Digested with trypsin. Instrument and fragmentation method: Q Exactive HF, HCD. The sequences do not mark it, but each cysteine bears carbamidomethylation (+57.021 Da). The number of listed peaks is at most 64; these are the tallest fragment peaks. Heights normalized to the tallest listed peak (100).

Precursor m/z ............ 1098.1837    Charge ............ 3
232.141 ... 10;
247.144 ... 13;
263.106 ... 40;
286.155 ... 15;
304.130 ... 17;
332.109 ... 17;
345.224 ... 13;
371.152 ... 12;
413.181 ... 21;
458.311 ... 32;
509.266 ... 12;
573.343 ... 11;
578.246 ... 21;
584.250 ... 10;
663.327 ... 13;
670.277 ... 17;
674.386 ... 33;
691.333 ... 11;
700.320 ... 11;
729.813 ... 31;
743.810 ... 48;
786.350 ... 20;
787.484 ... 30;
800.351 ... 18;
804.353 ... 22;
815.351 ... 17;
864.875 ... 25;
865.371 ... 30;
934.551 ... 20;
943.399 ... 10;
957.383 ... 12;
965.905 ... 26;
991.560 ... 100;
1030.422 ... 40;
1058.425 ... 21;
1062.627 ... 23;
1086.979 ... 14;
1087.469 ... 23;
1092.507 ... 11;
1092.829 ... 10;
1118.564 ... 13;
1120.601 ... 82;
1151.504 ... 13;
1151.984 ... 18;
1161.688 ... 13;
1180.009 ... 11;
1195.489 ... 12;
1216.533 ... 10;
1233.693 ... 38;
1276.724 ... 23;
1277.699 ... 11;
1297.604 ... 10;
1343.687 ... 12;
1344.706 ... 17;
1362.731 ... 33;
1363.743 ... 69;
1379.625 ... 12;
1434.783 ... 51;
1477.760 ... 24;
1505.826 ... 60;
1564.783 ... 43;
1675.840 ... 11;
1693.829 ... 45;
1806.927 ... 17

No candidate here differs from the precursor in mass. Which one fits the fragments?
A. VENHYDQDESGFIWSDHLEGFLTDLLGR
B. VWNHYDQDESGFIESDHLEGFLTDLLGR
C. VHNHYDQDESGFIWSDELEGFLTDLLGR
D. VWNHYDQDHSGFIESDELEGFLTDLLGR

D fits best. Looking at matched b and y ions, we get 13 for A, 18 for B, 18 for C and 29 for D.

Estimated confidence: high
Fragment ions:
  991.560 y9
  1120.601 y10
  743.810 b12^2
  1693.829 y15
  1564.783 y14
  1030.422 b17^2
  1233.693 y11
  1362.731 y12
  674.386 y6
  458.311 y4
  865.371 b14^2+i
  965.905 b16^2
  864.875 b14^2
  1477.760 y13
  1058.425 b8
  934.551 y8
  800.351 b13^2
  332.109 internal ESD
  1806.927 y16
  1344.706 y12-H2O
  815.351 b6
  670.277 b11^2
  286.155 b2
  1086.979 b18^2
  1151.504 b19^2
  345.224 y3
  1195.489 b9
  957.383 b16-NH3^2
  1092.507 precursor-NH3^3
  1675.840 y15-H2O
  700.320 b5
  573.343 y5
  1180.009 b20^2
  232.141 y2
  943.399 b7